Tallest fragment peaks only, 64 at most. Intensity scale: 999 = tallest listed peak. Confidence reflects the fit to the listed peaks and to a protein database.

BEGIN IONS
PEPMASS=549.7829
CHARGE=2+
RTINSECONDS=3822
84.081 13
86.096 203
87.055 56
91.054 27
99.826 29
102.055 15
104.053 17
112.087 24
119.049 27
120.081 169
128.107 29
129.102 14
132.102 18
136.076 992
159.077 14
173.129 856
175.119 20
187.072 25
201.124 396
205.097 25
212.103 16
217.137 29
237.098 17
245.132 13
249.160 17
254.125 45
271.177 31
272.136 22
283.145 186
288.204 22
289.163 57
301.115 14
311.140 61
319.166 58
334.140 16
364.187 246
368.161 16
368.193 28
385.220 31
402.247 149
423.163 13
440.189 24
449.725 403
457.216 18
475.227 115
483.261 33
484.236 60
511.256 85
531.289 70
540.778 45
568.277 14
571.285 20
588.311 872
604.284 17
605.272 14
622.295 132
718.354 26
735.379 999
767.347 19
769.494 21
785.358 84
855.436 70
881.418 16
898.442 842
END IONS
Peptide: SLYFGENRL (0.99)
Molecular formula: C50H75N13O15; Monoisotopic mass: 1097.5506 Da; Mass error: +0.6 ppm; Matched intensity: 90%; Cleavages seen: 7 of 8; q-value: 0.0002; Neutral mass: 1097.551 Da
Identified fragments:
mz,ion
86.10,imm. L/I
87.06,imm. N
102.06,imm. E
112.09,imm. R-NH3
120.08,imm. F
132.10,y1+
136.08,imm. Y
159.08,int(GE-CO)
173.13,a2+
187.07,int(GE)
201.12,b2+
205.10,int(FG)
271.18,y2-NH3+
283.15,int(YF-CO)
288.20,y2+
301.12,int(GEN)
311.14,int(YF)
334.14,int(FGE)
364.19,b3+
368.16,int(YFG)
368.19,y6++
385.22,y3-NH3+
402.25,y3+
449.73,y7++
457.22,int(GENR)
475.23,b8-H2O++
483.26,a4+
484.24,b8++
511.26,b4+
531.29,y4+
540.78,p-H2O++
568.28,b5+
571.29,y5-NH3+
588.31,y5+
718.35,y6-NH3+
735.38,y6+
881.42,y7-NH3+
898.44,y7+

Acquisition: Species of origin: Homo sapiens. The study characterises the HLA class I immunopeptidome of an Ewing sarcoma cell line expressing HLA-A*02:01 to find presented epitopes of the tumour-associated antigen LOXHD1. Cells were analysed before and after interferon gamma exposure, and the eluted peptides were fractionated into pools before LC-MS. Digestion: none; peptides measured without protease treatment. Instrument: Orbitrap Fusion, HCD.